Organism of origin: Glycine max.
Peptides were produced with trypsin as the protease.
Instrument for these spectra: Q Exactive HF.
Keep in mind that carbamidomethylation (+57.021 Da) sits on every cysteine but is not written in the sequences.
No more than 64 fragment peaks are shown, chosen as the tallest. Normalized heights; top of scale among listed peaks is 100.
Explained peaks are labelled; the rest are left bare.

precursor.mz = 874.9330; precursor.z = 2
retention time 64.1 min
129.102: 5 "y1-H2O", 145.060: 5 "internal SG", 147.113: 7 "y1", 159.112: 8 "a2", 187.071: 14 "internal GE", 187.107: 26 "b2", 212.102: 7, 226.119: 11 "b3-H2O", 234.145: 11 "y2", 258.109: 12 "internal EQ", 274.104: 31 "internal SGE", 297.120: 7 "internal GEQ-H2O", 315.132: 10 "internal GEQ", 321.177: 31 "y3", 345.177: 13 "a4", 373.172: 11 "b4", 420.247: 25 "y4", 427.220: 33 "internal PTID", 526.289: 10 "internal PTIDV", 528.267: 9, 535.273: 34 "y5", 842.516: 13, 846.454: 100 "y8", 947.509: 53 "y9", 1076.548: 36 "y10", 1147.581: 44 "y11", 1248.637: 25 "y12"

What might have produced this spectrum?
VSGEQTAETPTIDVSSK
How sure: 0.99

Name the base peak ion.
m/z 846.454: y8, the last 8 residues (PTIDVSSK), charge 1+.

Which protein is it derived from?
UDP-glucuronate decarboxylase (LOC100811095, I1LKW7), residues 310 to 326.

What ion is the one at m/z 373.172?
At m/z 373.172 the ion is b4, which denotes the first 4 residues (VSGE), charge 1+.